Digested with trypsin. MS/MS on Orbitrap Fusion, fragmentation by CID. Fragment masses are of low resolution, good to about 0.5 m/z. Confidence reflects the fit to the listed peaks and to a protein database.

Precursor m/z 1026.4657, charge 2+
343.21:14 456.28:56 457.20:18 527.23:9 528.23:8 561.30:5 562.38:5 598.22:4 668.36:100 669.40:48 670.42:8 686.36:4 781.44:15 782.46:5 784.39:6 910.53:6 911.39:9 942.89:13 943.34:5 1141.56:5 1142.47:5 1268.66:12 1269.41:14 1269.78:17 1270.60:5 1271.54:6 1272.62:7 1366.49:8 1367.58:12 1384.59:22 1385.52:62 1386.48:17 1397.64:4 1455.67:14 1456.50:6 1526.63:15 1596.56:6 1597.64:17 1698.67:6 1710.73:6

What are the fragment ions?
343.21,y3
456.28,y4
668.36,y6
781.44,y7
910.53,y8
1268.66,y12
1397.64,y13
942.89,y18²⁺
527.23,b5
598.22,b6
784.39,b8
1142.47,b12
1271.54,b13
1384.59,b14
1596.56,b16
1366.49,b14-H2O
1367.58,b14-NH3
457.20,y4 iso1
669.40,y6 iso1
782.46,y7 iso1

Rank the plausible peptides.
  PAWGDAGEGADDEIPDLPAR 99%

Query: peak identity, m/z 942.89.
m/z 942.89 is labelled y18²⁺, which refers to the last 18 residues (WGDAGEGADDEIPDLPAR), charge 2+.

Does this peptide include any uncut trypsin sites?
The peptide contains none.

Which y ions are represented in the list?
y3, y4, y6, y7, y8, y12, y13 and y18.

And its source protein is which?
Eukaryotic translation initiation factor 3 subunit G (AB1Y20_009192, A0AB34K1G2), residues 2 to 21.